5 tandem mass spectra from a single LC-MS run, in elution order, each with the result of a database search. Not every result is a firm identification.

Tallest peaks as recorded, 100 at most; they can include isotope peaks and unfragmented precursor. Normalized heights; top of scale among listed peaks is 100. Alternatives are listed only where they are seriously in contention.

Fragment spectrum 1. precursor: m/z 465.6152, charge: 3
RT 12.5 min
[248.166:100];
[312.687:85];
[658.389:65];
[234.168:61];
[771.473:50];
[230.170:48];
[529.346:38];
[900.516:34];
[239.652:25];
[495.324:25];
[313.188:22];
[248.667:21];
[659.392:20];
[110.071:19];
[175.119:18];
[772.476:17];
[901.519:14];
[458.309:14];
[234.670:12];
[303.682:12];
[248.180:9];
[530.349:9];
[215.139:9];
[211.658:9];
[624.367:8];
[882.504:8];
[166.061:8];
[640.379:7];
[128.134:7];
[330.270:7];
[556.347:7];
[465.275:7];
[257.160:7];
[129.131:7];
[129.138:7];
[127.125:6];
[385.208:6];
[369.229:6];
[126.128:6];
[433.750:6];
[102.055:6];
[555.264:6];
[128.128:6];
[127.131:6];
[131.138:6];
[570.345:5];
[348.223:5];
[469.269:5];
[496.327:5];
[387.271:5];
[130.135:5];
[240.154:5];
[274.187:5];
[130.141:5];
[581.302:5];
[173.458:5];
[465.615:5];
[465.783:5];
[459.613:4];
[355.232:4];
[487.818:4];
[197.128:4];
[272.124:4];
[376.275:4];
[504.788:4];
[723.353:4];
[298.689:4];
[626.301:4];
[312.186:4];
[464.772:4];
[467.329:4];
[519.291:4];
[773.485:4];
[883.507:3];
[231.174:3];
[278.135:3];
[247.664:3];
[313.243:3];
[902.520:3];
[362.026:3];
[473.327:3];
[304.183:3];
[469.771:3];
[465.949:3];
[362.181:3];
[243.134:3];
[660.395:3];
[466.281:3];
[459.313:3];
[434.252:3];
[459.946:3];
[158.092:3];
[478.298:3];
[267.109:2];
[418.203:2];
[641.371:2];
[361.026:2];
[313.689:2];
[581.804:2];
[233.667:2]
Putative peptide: K[+229.1629]HEIEAAIVR
Confidence: uncertain, 60%
Lower-ranked matches: [+229.1629]-KHEIEAAIVR - uncertain, 40%
From protein: Cullin-3 (CUL3, Q13618)
Organism: Homo sapiens
Neutral mass: 1393.824 Da
Fragment ions (first sequence): 102.055 -> E immonium, 110.071 -> H immonium, 126.128 -> reporter ion, 127.125 -> reporter ion, 127.131 -> reporter ion, 128.128 -> reporter ion, 128.134 -> reporter ion, 129.131 -> reporter ion, 129.138 -> reporter ion, 130.135 -> reporter ion, 130.141 -> reporter ion, 131.138 -> reporter ion, 158.092 -> y1-NH3, 175.119 -> y1, 215.139 -> int EI-CO, 230.170 -> tag ion, 231.174 -> tag ion iso1, 239.652 -> b2-NH3++, 240.154 -> b2-NH3++ iso1, 243.134 -> int EI, 248.166 -> b2++, 248.667 -> b2++ iso1, 257.160 -> y2-NH3, 267.109 -> int HE, 272.124 -> int EAA, 274.187 -> y2, 303.682 -> b3-H2O++, 304.183 -> b3-H2O++ iso1, 312.687 -> b3++, 313.188 -> b3++ iso1, 313.689 -> b3++ iso2, 330.270 -> a1, 355.232 -> int AAIV, 369.229 -> b4++, 385.208 -> int IEAA, 387.271 -> y3, 433.750 -> b5++, 434.252 -> b5++ iso1, 458.309 -> y4, 459.313 -> y4 iso1, 459.613 -> precursor-H2O+++, 459.946 -> precursor-H2O+++ iso1, 465.615 -> precursor+++, 465.949 -> precursor+++ iso1, 466.281 -> precursor+++ iso2, 467.329 -> a2, 469.269 -> b6++, 469.771 -> b6++ iso1, 478.298 -> b2-NH3, 495.324 -> b2, 496.327 -> b2 iso1, 504.788 -> b7++, 519.291 -> y9++, 529.346 -> y5, 530.349 -> y5 iso1, 624.367 -> b3, 640.379 -> y6-H2O, 658.389 -> y6, 659.392 -> y6 iso1, 660.395 -> y6 iso2, 771.473 -> y7, 772.476 -> y7 iso1, 773.485 -> y7 iso2, 882.504 -> y8-H2O, 883.507 -> y8-H2O iso1, 900.516 -> y8, 901.519 -> y8 iso1, 902.520 -> y8 iso2

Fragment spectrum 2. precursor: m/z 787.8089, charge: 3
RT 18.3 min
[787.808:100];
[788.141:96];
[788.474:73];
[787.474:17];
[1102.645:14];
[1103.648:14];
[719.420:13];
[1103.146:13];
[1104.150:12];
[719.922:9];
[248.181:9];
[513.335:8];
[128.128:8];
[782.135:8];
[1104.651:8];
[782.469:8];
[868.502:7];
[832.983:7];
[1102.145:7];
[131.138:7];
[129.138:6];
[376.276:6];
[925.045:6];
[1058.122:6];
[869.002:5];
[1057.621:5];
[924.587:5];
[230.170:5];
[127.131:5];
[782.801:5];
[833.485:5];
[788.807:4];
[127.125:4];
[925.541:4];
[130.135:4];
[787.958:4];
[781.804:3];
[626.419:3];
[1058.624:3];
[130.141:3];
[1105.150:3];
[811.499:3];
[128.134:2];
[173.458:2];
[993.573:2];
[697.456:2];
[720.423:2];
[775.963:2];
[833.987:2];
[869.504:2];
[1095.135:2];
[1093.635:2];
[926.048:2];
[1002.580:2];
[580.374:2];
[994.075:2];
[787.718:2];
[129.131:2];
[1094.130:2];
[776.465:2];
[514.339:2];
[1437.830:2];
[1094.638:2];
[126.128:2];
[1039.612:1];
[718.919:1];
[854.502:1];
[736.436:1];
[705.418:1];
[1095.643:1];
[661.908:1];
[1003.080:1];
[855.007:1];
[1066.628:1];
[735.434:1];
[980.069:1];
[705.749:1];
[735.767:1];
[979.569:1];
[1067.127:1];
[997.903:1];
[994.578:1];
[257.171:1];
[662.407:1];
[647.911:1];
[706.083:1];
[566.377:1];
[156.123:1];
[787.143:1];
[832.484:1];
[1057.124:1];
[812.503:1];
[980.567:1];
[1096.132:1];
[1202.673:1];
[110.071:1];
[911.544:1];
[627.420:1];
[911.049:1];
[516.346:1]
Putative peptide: unidentified
Neutral mass: 2360.405 Da

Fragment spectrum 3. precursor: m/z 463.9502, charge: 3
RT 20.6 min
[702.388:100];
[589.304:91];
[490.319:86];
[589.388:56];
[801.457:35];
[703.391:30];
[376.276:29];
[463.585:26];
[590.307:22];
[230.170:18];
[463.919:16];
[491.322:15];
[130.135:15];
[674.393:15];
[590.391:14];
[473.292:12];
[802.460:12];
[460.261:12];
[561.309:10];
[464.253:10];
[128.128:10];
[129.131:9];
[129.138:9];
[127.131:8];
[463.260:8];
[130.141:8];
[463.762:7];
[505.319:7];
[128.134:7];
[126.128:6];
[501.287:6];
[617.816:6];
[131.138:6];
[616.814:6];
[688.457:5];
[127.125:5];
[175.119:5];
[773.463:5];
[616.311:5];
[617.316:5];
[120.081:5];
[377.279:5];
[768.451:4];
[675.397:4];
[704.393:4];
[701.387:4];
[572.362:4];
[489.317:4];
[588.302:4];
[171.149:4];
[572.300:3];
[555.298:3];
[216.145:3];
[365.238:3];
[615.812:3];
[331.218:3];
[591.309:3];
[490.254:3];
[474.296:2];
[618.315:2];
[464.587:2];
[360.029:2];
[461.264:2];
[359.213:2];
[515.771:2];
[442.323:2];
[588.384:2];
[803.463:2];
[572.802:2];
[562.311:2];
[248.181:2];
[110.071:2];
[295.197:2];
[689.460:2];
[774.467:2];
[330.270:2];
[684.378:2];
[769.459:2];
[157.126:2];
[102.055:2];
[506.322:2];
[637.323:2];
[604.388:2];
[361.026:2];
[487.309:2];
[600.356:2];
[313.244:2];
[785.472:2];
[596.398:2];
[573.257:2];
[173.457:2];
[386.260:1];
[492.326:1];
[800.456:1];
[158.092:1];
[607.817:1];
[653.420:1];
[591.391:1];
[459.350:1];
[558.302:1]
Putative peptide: [+229.1629]-TEELVVNK[+229.1629]
Confidence: secure, 99%
Lower-ranked matches: -
Mods: a TMT 6/10/11-plex tag on the N-terminus and a TMT 6/10/11-plex tag on K8
Error: +0.5 ppm
Intensity explained: 77%
From protein: Semenogelin-2 (SEMG2, Q02383)
Organism: Homo sapiens
Neutral mass: 1388.829 Da
Fragment ions: 102.055 -> E immonium, 126.128 -> reporter ion, 127.125 -> reporter ion, 127.131 -> reporter ion, 128.128 -> reporter ion, 128.134 -> reporter ion, 129.131 -> reporter ion, 129.138 -> reporter ion, 130.135 -> reporter ion, 130.141 -> reporter ion, 131.138 -> reporter ion, 230.170 -> tag ion, 295.197 -> y3++, 331.218 -> b1, 376.276 -> y1, 377.279 -> y1 iso1, 460.261 -> b2, 461.264 -> b2 iso1, 473.292 -> y2-NH3, 474.296 -> y2-NH3 iso1, 490.319 -> y2, 491.322 -> y2 iso1, 492.326 -> y2 iso2, 561.309 -> a3, 562.311 -> a3 iso1, 572.362 -> y3-NH3, 589.304 -> b3, 589.388 -> y3, 590.307 -> b3 iso1, 590.391 -> y3 iso1, 591.309 -> b3 iso2, 591.391 -> y3 iso2, 674.393 -> a4, 675.397 -> a4 iso1, 684.378 -> b4-H2O, 688.457 -> y4, 689.460 -> y4 iso1, 702.388 -> b4, 703.391 -> b4 iso1, 704.393 -> b4 iso2, 773.463 -> a5, 774.467 -> a5 iso1, 801.457 -> b5, 802.460 -> b5 iso1, 803.463 -> b5 iso2

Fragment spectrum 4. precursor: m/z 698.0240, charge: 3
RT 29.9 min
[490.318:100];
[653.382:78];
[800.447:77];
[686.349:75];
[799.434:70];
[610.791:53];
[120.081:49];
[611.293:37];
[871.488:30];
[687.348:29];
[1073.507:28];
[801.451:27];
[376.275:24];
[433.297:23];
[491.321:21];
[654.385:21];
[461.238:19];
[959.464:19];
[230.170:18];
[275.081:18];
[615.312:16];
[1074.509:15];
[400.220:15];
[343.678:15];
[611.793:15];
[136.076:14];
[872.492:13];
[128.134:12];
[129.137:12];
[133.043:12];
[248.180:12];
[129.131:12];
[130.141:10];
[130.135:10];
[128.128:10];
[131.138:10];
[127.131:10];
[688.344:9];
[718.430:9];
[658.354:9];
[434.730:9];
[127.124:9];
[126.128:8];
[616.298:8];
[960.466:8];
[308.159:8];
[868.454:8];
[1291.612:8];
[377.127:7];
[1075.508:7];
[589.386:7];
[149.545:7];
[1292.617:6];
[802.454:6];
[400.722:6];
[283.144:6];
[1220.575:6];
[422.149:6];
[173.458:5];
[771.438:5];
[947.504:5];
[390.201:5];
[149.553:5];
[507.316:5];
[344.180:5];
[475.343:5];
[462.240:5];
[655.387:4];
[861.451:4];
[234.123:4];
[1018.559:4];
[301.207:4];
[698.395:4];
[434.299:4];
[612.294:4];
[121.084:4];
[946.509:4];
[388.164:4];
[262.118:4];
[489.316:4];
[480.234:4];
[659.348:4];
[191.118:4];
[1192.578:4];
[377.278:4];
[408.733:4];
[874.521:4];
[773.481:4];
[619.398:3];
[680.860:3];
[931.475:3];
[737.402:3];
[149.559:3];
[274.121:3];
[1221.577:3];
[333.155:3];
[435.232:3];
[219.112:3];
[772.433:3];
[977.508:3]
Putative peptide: [+229.1629]-AC[+57.0215]PGALC[+57.0215]NFAFYGGK[+229.1629] via the M+1 peak
Confidence: secure, 99%
Lower-ranked matches: -
Mods: a TMT 6/10/11-plex tag on the N-terminus, carbamidomethylation on C2, carbamidomethylation on C7 and a TMT 6/10/11-plex tag on K15
Intensity explained: 76%
From protein: Choline transporter-like protein 5 (SLC44A5, Q8NCS7)
Organism: Homo sapiens
Neutral mass: 2091.050 Da (M+1 peak)
Fragment ions: 120.081 -> F immonium, 121.084 -> F immonium iso1, 126.128 -> reporter ion, 127.124 -> reporter ion, 127.131 -> reporter ion, 128.128 -> reporter ion, 128.134 -> reporter ion, 129.131 -> reporter ion, 129.137 -> reporter ion, 130.135 -> reporter ion, 130.141 -> reporter ion, 131.138 -> reporter ion, 133.043 -> C(cam) immonium, 136.076 -> Y immonium, 191.118 -> int FA-CO, 219.112 -> int FA, 230.170 -> tag ion, 234.123 -> int NF-CO, 262.118 -> int NF, 274.121 -> int LC[+57.0215], 275.081 -> int C[+57.0215]N, 301.207 -> b1, 333.155 -> int NFA, 376.275 -> y1, 377.278 -> y1 iso1, 388.164 -> int LC[+57.0215]N, 422.149 -> int C[+57.0215]NF, 433.297 -> y2, 434.299 -> y2 iso1, 461.238 -> b2, 462.240 -> b2 iso1, 490.318 -> y3, 491.321 -> y3 iso1, 615.312 -> b4, 653.382 -> y4, 654.385 -> y4 iso1, 655.387 -> y4 iso2, 658.354 -> a5, 686.349 -> b5, 687.348 -> b5 iso1, 771.438 -> a6, 799.434 -> b6, 800.447 -> y5, 801.451 -> y5 iso1, 802.454 -> y5 iso2, 871.488 -> y6, 872.492 -> y6 iso1, 931.475 -> a7, 959.464 -> b7, 960.466 -> b7 iso1, 1018.559 -> y7, 1073.507 -> b8, 1074.509 -> b8 iso1, 1075.508 -> b8 iso2, 1192.578 -> a9, 1220.575 -> b9, 1221.577 -> b9 iso1, 1291.612 -> b10, 1292.617 -> b10 iso1

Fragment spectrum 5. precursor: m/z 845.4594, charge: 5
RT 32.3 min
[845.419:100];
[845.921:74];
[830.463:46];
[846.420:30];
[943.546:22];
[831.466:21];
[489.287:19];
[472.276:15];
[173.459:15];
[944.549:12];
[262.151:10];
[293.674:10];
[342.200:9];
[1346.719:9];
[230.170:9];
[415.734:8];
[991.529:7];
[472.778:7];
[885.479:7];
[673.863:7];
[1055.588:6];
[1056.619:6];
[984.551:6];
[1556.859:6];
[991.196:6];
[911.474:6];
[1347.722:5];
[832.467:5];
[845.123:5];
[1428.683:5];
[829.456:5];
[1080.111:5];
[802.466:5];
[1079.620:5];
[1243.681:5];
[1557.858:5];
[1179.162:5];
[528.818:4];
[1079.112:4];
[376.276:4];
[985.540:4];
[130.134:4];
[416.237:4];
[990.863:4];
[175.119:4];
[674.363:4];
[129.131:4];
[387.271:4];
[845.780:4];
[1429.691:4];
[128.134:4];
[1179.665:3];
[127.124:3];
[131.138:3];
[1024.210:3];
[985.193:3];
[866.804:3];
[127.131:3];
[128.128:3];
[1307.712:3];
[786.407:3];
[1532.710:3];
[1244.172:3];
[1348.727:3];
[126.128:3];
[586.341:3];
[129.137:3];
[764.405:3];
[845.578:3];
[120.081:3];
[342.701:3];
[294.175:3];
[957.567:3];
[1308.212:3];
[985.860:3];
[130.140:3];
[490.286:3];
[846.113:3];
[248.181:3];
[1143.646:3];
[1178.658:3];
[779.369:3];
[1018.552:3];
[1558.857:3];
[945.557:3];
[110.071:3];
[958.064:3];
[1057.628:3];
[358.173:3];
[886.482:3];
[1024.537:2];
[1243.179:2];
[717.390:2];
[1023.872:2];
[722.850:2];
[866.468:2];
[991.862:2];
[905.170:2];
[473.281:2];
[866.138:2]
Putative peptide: [+229.1629]-TSAPPFILVGSNVQEAQGWK[+229.1629]PLPGHAVVS[+79.9663]QSDVLR
Confidence: probable, 95%
Lower-ranked matches: [+229.1629]-TSAPPFILVGSNVQEAQGWK[+229.1629]PLPGHAVVSQS[+79.9663]DVLR - outside chance, 5%
Mods: a TMT 6/10/11-plex tag on the N-terminus, a TMT 6/10/11-plex tag on K20 and phosphorylation on S29
Error: +6.2 ppm
Intensity explained: 42%
From protein: Isoform 3 of Calcium-binding tyrosine phosphorylation-regulated protein (CABYR, O75952-3)
Organism: Homo sapiens
Neutral mass: 4222.261 Da
Fragment ions (first sequence): 110.071 -> H immonium, 120.081 -> F immonium, 126.128 -> reporter ion, 127.124 -> reporter ion, 127.131 -> reporter ion, 128.128 -> reporter ion, 128.134 -> reporter ion, 129.131 -> reporter ion, 129.137 -> reporter ion, 130.134 -> reporter ion, 130.140 -> reporter ion, 131.138 -> reporter ion, 175.119 -> y1, 230.170 -> tag ion, 358.173 -> int VGSN, 387.271 -> y3, 489.287 -> b3, 490.286 -> b3 iso1, 586.341 -> b4, 673.863 -> y13-H3PO4++, 674.363 -> y13-H3PO4++ iso1, 717.390 -> y6, 722.850 -> y13++, 786.407 -> y7-H3PO4, 802.466 -> a6, 830.463 -> b6, 831.466 -> b6 iso1, 832.467 -> b6 iso2, 885.479 -> y8-H3PO4, 886.482 -> y8-H3PO4 iso1, 943.546 -> b7, 944.549 -> b7 iso1, 945.557 -> b7 iso2, 957.567 -> y16-H3PO4++, 958.064 -> y16-H3PO4++ iso1, 984.551 -> y9-H3PO4, 1055.588 -> y10-H3PO4, 1079.112 -> y18-H3PO4++, 1079.620 -> y18-H3PO4++ iso1, 1178.658 -> y20-H3PO4++, 1179.162 -> y20-H3PO4++ iso1, 1179.665 -> y20-H3PO4++ iso2, 1243.179 -> y21-H3PO4++, 1243.681 -> y21-H3PO4++ iso1, 1244.172 -> y21-H3PO4++ iso2, 1346.719 -> y13-H3PO4, 1347.722 -> y13-H3PO4 iso1, 1348.727 -> y13-H3PO4 iso2, 1556.859 -> y15-H3PO4, 1557.858 -> y15-H3PO4 iso1, 1558.857 -> y15-H3PO4 iso2

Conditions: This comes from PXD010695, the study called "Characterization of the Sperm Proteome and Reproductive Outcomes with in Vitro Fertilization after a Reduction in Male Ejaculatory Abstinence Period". Sample: Homo sapiens. Sample conditions: material: sperm from semen; clinical group: normal. enzyme=trypsin. Acquisition: HCD on Orbitrap Fusion.